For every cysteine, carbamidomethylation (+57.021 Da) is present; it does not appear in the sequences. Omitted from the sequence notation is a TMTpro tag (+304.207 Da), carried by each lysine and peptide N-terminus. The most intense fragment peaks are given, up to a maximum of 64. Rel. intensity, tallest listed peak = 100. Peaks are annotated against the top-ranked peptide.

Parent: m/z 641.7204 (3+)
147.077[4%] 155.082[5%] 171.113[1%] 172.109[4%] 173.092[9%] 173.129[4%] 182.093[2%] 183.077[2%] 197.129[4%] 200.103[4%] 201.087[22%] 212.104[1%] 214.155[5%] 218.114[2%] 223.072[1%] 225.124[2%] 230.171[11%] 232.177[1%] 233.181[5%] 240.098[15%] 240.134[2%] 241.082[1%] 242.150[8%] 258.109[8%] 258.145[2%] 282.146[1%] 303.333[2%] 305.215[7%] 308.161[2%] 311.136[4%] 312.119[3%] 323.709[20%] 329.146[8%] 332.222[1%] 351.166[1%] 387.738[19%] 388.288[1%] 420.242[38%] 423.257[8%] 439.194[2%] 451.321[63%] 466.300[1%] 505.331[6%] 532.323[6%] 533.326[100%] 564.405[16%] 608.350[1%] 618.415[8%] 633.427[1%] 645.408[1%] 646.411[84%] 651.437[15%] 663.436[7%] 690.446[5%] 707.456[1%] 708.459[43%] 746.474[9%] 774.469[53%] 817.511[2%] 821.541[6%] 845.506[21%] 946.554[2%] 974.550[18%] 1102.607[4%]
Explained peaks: 451.321 = y1 +K | 564.405 = y2 +L | 651.437 = y3 +S | 708.459 = y4 +G | 821.541 = y5 +L | 420.242 = b1 +D | 533.326 = b2 +L | 646.411 = b3 +L | 774.469 = b4 +Q | 845.506 = b5 +A | 974.550 = b6 +E | 1102.607 = b7 +Q | 633.427 = y3-H2O | 690.446 = y4-H2O | 466.300 = y6-H2O 2+ | 505.331 = a2 | 618.415 = a3 | 746.474 = a4 | 817.511 = a5 | 946.554 = a6 | 171.113 = int. LG | 172.109 = int. QA-CO | 173.092 = int. AE-CO | 183.077 = int. AE-H2O | 200.103 = int. QA | 201.087 = int. AE | 214.155 = int. LQ-CO | 240.098 = int. EQ-H2O | 240.134 = int. LGS-H2O | 242.150 = int. LQ | 258.109 = int. EQ | 258.145 = int. LGS | 311.136 = int. QAE-H2O | 329.146 = int. QAE | 305.215 = tag ion
Suggested sequence: DLLQAEQLGSLK
Confidence: 99%
Could also be: none
Modifications: only the fixed ones
Chemical formula: C73[13C]14H149N17[15N]4O26
Precursor mass error: +3.1 ppm
Bonds covered: 11 of 11
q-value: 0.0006
Protein's organism: Rattus norvegicus
Measured neutral mass: 1922.139 Da
Residues the ladder does not order: none

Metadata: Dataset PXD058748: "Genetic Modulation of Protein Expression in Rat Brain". The sample under study is from Rattus norvegicus. Conditions of this sample: material: whole brain. Proteolysis was carried out with trypsin. Acquired on Orbitrap Fusion with HCD.